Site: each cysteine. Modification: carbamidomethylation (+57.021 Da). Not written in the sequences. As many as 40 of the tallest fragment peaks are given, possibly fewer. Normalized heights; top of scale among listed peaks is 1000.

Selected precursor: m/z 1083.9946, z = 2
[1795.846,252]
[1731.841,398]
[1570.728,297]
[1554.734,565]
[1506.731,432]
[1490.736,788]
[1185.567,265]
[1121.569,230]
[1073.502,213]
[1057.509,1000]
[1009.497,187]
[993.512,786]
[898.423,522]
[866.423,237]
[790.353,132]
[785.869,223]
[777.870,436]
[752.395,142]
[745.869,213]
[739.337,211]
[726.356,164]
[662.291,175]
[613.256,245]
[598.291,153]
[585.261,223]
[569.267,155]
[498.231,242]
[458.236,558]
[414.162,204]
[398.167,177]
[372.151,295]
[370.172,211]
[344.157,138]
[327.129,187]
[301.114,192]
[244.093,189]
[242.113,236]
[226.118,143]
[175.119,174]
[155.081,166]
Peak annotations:
y1 +R 175.119
y4 +PGE 458.236
y6 +GM[Oxidation] 662.291
y7 +Q 790.353
y10 +PGL 1057.509
y12 +GA 1185.567
y16 1554.734
y16(2+) 777.870
y19 +P[Oxidation]GA 1795.846
y19(2+) 898.423
b3 +GDA 244.093
b4 +G 301.114
b5 +A 372.151
b8 +P[Oxidation]GA 613.256
y3-NH3 344.157
y6-CH4SO 598.291
y7-CH4SO 726.356
y10-CH4SO 993.512
y12-CH4SO 1121.569
y16-CH4SO 1490.736
y16-CH4SO(2+) 745.869
y19-CH4SO 1731.841
y19-CH4SO(2+) 866.423
a8 585.261
internal PG 155.081
internal GAP 226.118
internal GAP[Oxidation] 242.113
internal PGSQ 370.172
internal PGSQGA 498.231
Leading candidate: GDAGAP[Oxidation]GAPGSQGAPGLQGM[Oxidation]PGER
Probability: 0.35
Close rivals: something else, probability 0.65

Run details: The analysed material came from Canis lupus familiaris. The sample: strain: adipose-derived mesenchymal stem cells; material: secretome (conditioned culture medium); health: healthy donor; medium: serum-free DMEM low glucose, 48 h; extract: TCA/deoxycholate protein precipitation, trypsin digest. Proteins were digested with trypsin. Spectrometer: Q Exactive Plus.